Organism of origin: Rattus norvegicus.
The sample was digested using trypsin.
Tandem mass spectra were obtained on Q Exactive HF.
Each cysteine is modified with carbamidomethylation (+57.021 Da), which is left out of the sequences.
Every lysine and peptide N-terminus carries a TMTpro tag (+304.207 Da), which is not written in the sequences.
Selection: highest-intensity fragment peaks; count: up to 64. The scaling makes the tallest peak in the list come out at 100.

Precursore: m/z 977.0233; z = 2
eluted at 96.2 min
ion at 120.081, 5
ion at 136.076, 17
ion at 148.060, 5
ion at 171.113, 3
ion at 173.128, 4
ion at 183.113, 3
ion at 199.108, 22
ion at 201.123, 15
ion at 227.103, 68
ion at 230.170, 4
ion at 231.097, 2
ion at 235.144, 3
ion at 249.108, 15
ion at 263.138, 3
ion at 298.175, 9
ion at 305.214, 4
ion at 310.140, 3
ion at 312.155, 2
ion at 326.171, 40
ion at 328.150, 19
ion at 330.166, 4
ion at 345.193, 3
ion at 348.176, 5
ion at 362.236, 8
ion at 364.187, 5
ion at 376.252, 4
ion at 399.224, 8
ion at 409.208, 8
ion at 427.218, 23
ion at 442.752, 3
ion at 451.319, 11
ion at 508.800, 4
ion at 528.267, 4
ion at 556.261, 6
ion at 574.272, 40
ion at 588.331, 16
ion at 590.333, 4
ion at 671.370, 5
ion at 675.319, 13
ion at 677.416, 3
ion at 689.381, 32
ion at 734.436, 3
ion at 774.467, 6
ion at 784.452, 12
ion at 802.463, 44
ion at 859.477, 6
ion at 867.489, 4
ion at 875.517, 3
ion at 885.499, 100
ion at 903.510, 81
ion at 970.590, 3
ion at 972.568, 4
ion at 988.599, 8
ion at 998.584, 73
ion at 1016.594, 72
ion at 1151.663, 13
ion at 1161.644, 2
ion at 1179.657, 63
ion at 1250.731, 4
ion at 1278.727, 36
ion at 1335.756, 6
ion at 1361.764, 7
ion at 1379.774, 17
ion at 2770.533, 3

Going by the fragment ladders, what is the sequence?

The precursor appears at m/z 977.0233 with charge 2+; its neutral mass is 1952.032 Da.

From the C-terminus, the y series, with water plus one proton (19.018) as its origin:
y1 148.060: +129.042 = E
y2 249.108: +101.048 = T
y3 348.176: +99.068 = V
y5 574.272: +226.096 = a gap, perhaps E + P
y6 675.319: +101.047 = T
Remainder from the last y ion to MH+: 1277.72 = a gap, left open

b ions read from the N-terminal end; the starting point is a proton (1.007):
b1 362.236: +361.229 = G with the terminal +304.21
b3 588.331: +226.095 = a gap, perhaps E + P
b4 689.381: +101.050 = T
b5 802.463: +113.082 = L/I
b6 903.510: +101.047 = T
b7 1016.594: +113.084 = L/I
b8 1179.657: +163.063 = Y
b9 1278.727: +99.070 = V
b10 1379.774: +101.047 = T

Reading, N- to C-terminus: G(226.095 Da)TLTLYVT(226.096 Da)VTE (unresolved stretches are given as masses). L stands for leucine or isoleucine, which have the same mass.

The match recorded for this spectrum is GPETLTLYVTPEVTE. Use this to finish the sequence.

The gap of 226.095 is PE, calculated 226.095.
The gap of 226.096 is PE, calculated 226.095.
Its calculated mass is 1952.031 Da, and the precursor gives 1952.032.

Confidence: confident
Annotation: [(136.076, "imm(Y)"), (148.060, "y1+"), (171.113, "internal TP-CO"), (173.128, "internal VT-CO"), (183.113, "internal VT-H2O"), (199.108, "internal TP"), (201.123, "internal VT"), (227.103, "internal PE"), (231.097, "y2-H2O+"), (235.144, "internal YV-CO"), (249.108, "y2+"), (263.138, "internal YV"), (298.175, "internal VTP"), (305.214, "intact tag"), (310.140, "internal PET-H2O"), (326.171, "internal PEV"), (328.150, "internal PET"), (330.166, "y3-H2O+"), (348.176, "y3+"), (362.236, "b1+"), (364.187, "internal YVT"), (427.218, "internal VTPE"), (556.261, "y5-H2O+"), (574.272, "y5+"), (588.331, "b3+"), (671.370, "b4-H2O+"), (675.319, "y6+"), (689.381, "b4+"), (774.467, "a5+"), (784.452, "b5-H2O+"), (802.463, "b5+"), (875.517, "a6+"), (885.499, "b6-H2O+"), (903.510, "b6+"), (988.599, "a7+"), (998.584, "b7-H2O+"), (1016.594, "b7+"), (1151.663, "a8+"), (1161.644, "b8-H2O+"), (1179.657, "b8+"), (1250.731, "a9+"), (1278.727, "b9+"), (1361.764, "b10-H2O+"), (1379.774, "b10+")]